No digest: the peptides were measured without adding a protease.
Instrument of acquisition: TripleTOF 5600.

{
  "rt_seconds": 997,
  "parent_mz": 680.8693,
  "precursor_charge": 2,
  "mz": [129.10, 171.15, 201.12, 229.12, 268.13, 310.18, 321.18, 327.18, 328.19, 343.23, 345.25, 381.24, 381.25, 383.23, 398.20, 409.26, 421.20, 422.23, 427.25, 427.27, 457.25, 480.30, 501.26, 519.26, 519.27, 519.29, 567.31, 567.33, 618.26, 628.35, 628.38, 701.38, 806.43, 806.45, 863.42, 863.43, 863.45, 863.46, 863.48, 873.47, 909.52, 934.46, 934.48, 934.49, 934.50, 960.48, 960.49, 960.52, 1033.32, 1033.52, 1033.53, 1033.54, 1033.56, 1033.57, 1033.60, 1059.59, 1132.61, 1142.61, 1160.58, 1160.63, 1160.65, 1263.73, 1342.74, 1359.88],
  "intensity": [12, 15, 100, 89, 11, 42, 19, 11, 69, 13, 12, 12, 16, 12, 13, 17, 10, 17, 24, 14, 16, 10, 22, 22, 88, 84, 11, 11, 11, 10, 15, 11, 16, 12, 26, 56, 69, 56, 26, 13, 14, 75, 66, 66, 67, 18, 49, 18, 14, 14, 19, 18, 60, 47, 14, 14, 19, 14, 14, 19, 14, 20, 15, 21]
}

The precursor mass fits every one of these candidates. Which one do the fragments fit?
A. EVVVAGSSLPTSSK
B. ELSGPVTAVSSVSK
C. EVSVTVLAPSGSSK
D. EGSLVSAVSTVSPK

EVVVAGSSLPTSSK (A). b and y ions matched to peaks: 11 for A, 0 for B, 3 for C and 0 for D.

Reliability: 0.99
Ions assigned: 321.18: y3, 422.23: y4, 519.27: y5, 806.43: y8, 863.45: y9, 934.49: y10, 1033.56: y11, 1132.61: y12, 229.12: b2, 328.19: b3, 427.25: b4, 129.10: y1-H2O, 501.26: y5-H2O, 701.38: y7-H2O, 310.18: b3-H2O, 480.30: b5-H2O, 201.12: a2